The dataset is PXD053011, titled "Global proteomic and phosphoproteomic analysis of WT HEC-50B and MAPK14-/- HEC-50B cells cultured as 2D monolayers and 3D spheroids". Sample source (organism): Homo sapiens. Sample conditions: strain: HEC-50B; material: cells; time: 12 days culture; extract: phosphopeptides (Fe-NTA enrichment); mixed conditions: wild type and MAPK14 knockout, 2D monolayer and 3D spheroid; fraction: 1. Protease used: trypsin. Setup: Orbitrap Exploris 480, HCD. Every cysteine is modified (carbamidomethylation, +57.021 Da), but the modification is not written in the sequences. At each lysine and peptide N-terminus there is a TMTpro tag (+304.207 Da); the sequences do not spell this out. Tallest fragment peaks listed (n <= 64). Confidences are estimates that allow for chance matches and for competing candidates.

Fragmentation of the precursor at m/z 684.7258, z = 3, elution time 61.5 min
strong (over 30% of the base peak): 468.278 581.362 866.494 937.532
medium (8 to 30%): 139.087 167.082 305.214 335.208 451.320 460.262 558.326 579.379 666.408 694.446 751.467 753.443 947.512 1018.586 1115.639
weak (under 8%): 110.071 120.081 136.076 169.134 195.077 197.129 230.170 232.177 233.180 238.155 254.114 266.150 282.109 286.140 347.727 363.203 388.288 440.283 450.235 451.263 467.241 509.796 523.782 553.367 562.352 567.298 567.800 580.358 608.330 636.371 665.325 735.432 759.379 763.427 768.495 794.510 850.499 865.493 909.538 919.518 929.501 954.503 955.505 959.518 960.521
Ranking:
- YLLGDAPVS(-h2o)PSSQK (prob. 0.90)
PTMs: dehydration on S9
Molecular formula: C81[13C]14H152N18[15N]4O27
Theoretical neutral mass: 2051.1548 Da
Mass error: +0.4 ppm
Share of listed intensity explained: 82%
Backbone bonds with an ion: 13 of 13
Source protein: Telomeric repeat-binding factor 2-interacting protein 1 (TERF2IP, Q9NYB0)
Position in protein: 195-208
Organism: Homo sapiens
Observed mass: 2051.156 Da
Order not shown by the fragments: none
Peak labels: imm. Y (136.08); S(-h2o)P-CO internal (139.09); S(-h2o)P internal (167.08); PV-CO internal (169.13); PV internal (197.13); S(-h2o)PS internal (254.11); PVS(-h2o) internal (266.15); LGD internal (286.14); tag ion (305.21); PVS(-h2o)P internal (363.20); a_1 (440.28); PVS(-h2o)PS internal (450.24); y_1 (451.32); y_6++ (460.26); b_1 (468.28); y_7++ (509.80); a_2 (553.37); y_8++ (558.33); y_2-NH3 (562.35); y_2 (579.38); b_2 (581.36); y_3 (666.41); b_3 (694.45); y_4-H2O (735.43); b_4 (751.47); y_4 (753.44); y_5 (850.50); b_5 (866.49); a_6 (909.54); y_6 (919.52); b_6 (937.53); y_7 (1018.59); y_8 (1115.64)